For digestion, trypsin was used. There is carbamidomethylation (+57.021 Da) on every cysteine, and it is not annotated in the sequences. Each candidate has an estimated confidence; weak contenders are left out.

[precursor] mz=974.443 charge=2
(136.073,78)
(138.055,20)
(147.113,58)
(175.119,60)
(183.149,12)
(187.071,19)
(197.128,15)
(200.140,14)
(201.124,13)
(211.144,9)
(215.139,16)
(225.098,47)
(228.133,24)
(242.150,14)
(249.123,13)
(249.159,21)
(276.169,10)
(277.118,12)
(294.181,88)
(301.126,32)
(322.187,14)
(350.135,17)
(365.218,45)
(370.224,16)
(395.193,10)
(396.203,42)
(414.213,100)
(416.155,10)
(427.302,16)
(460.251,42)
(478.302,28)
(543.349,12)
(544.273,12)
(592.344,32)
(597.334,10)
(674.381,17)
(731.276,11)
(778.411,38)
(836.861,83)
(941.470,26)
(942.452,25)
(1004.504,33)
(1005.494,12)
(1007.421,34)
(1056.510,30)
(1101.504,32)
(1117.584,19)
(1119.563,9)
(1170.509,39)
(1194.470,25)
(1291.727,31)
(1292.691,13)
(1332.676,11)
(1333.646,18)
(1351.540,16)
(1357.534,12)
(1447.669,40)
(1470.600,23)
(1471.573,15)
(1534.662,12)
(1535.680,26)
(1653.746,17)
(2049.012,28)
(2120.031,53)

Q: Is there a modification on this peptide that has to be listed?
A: Negative.

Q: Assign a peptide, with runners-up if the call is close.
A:
  LYHSNYNDYGENLAFK	99%

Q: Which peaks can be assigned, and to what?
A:
414.21: b3
294.18: y2
136.07: Y immonium
147.11: y1
225.10: internal-HS
365.22: y3
396.20: b3-H2O
778.41: y7
1007.42: b8
592.34: y5
1056.51: y9
478.30: y4
941.47: y8
228.13: internal-NL
1470.60: b12
249.16: a2
187.07: internal-GE
350.14: internal-YGE
1653.75: y14-H2O
200.14: internal-NL-CO
1534.66: y13
276.17: y2-H2O

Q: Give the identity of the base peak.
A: mz=414.213; ion=b3; description=the first 3 residues (LYH), charge 1+

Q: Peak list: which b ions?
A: b3, b8 and b12.

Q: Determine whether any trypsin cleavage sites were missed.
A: Zero.